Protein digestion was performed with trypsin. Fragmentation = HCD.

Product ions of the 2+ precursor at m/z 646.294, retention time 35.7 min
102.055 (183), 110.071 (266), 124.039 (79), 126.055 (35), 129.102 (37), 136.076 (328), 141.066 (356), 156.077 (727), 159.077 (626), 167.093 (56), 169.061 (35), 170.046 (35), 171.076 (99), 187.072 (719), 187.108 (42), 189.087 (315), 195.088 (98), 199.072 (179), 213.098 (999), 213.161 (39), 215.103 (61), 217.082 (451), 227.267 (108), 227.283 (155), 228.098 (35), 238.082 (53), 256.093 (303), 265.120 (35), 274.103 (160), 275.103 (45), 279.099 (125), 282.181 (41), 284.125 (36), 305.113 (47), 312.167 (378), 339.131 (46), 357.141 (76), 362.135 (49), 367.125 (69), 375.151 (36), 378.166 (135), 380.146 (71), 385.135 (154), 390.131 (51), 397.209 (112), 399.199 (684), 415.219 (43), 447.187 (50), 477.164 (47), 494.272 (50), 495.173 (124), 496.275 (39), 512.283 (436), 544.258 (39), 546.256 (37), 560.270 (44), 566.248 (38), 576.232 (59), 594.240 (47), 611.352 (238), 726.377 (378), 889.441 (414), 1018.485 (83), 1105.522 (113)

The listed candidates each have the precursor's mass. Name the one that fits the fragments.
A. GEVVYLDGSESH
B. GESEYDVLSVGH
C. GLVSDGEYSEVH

Best fit: B

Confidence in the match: very high, 99%
Fragment ions:
213.098  y2+
156.077  y1+
187.072  b2+
399.199  y4+
159.077  a2+
217.082  int ES
512.283  y5+
889.441  y8+
312.167  y3+
726.377  y7+
136.076  immonium Y
189.087  int ES-CO
256.093  b3-H2O+
110.071  immonium H
611.352  y6+
102.055  immonium E
199.072  int ES-H2O
274.103  b3+
385.135  b4-H2O+
378.166  int YDV
279.099  int YD
495.173  int SEYD
1105.522  y10+
195.088  y2-H2O+
1018.485  y9+
380.146  int SEY
215.103  int DV
494.272  y5-H2O+
362.135  int SEY-H2O
415.219  int DVLS
187.108  int SV
213.161  int VL
544.258  y10-H2O++
169.061  b2-H2O+